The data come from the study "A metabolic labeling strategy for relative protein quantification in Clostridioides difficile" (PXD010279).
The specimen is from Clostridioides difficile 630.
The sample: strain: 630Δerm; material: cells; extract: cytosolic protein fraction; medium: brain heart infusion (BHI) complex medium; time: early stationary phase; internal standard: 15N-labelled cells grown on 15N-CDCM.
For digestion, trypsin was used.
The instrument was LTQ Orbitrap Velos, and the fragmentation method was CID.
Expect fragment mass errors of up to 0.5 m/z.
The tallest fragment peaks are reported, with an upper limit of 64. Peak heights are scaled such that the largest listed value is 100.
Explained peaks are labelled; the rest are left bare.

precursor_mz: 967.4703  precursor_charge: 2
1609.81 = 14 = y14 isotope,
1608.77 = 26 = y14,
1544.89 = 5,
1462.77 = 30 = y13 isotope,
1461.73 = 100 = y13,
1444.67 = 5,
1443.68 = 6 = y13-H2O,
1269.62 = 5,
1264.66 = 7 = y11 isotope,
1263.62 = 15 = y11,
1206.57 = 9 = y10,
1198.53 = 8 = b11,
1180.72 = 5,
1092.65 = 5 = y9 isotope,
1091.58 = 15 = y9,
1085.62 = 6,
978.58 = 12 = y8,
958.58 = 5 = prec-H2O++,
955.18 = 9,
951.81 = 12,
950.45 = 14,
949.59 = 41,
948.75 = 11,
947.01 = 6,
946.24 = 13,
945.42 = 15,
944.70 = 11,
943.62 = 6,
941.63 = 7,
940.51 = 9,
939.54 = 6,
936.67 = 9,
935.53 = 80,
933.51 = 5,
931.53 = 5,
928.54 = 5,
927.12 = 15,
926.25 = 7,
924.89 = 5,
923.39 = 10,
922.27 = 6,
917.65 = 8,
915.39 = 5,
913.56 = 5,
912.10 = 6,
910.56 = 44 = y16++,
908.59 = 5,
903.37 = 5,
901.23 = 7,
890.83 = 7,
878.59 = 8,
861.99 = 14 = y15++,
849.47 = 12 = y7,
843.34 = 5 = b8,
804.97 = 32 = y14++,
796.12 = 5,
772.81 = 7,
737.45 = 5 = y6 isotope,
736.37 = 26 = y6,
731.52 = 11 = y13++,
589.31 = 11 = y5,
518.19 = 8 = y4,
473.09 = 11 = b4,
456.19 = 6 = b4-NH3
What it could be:
* NPNM(ox)PTGDIEIFATELR (very high)
Monoisotopic mass: 1932.9251 Da | Mass error: +0.5 ppm | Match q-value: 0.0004 | Organism: Clostridioides difficile | Precursor neutral mass: 1932.926 Da | Residues whose order the peaks leave open: P5-T6, T14-R17